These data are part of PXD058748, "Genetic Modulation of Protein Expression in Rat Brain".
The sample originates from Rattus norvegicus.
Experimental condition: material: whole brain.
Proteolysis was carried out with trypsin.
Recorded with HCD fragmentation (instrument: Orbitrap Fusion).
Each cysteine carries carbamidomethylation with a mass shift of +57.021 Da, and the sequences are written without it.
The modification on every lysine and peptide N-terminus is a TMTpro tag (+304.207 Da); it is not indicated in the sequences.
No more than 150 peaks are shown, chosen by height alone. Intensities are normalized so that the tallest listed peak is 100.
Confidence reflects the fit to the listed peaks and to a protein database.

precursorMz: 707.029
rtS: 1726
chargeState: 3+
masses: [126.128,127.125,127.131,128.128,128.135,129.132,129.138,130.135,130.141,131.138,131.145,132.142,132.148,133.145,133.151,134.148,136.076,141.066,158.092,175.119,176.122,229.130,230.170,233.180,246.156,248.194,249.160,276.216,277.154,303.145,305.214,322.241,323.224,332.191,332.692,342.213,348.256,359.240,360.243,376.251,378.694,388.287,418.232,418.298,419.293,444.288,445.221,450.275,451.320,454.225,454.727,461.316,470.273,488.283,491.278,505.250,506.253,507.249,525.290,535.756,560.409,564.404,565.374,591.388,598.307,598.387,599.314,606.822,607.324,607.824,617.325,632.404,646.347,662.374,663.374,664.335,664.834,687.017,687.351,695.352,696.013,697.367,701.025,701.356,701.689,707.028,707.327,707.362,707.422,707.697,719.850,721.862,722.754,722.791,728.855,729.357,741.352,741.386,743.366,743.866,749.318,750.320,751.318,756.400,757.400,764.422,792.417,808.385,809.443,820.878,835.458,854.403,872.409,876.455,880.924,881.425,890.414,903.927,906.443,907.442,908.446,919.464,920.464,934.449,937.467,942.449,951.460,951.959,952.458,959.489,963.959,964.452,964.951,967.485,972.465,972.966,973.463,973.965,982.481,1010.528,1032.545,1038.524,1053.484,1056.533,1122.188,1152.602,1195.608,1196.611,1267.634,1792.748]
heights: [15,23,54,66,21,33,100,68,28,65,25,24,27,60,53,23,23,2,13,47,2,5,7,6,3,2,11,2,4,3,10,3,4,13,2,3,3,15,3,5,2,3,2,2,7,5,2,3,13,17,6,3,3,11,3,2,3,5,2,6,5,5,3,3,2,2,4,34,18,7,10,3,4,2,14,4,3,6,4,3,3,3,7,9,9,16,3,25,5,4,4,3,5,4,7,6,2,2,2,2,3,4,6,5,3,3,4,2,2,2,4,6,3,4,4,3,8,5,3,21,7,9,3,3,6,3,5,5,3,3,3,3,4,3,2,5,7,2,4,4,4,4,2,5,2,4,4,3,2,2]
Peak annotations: 175.119 y(1), 246.156 y(2), 359.240 y(3), 488.283 y(4), 617.325 y(5), 525.290 y(8)^2+, 606.822 y(9)^2+, 664.335 y(10)^2+, 728.855 y(11)^2+, 461.316 b(1), 663.374 b(3), 332.191 b(3)^2+, 792.417 b(4), 907.442 b(5), 454.225 b(5)^2+, 535.756 b(6)^2+, 880.924 b(11)^2+, 937.467 b(12)^2+, 158.092 y(1)-NH3, 229.130 y(2)-NH3, 342.213 y(3)-NH3, 470.273 y(4)-H2O, 599.314 y(5)-H2O, 756.400 y(6)-NH3, 919.464 y(7)-NH3, 1032.545 y(8)-NH3, 1195.608 y(9)-NH3, 598.307 y(9)-NH3^2+, 719.850 y(11)-H2O^2+, 820.878 y(13)-H2O^2+, 646.347 b(3)-NH3, 890.414 b(5)-NH3, 445.221 b(5)-H2O^2+, 1053.484 b(6)-NH3, 743.366 b(9)-NH3^2+, 872.409 b(11)-NH3^2+, 764.422 a(4), 701.025 precursor-H2O^3+, 707.028 precursor^3+, 249.160 int. YL-CO, 277.154 int. YL, 136.076 imm(Y), 305.214 cleaved tag, 126.128 tag reporter, 127.125 tag reporter, 127.131 tag reporter, 128.128 tag reporter, 128.135 tag reporter, 129.132 tag reporter, 129.138 tag reporter, 130.135 tag reporter, 130.141 tag reporter, 131.138 tag reporter, 131.145 tag reporter, 132.142 tag reporter, 132.148 tag reporter, 133.145 tag reporter, 133.151 tag reporter, 134.148 tag reporter, 176.122 y(1) isotope, 332.692 b(3)^2+ isotope, 360.243 y(3) isotope, 454.727 b(5)^2+ isotope, 607.324 y(9)^2+ isotope, 607.824 y(9)^2+ 2nd isotope, 664.834 y(10)^2+ isotope, 701.356 precursor-H2O^3+ isotope, 701.689 precursor-H2O^3+ 2nd isotope, 707.362 precursor^3+ isotope, 707.697 precursor^3+ 2nd isotope, 729.357 y(11)^2+ isotope, 743.866 b(9)-NH3^2+ isotope, 757.400 y(6)-NH3 isotope, 881.425 b(11)^2+ isotope, 908.446 b(5) isotope, 920.464 y(7)-NH3 isotope, 1196.611 y(9)-NH3 isotope
Leading candidate: RSDEDYLYREELAR
Match probability: 99%
PTMs: only the fixed ones; Molecular formula: C85[13C]7H144N24[15N]2O31; Calculated mass: 2118.0666 Da; Bond coverage: 10 of 13; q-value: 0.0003; Protein's organism: Rattus norvegicus; Neutral mass: 2118.065 Da; Order not fixed by the main ion series: S2-D3, L7-R9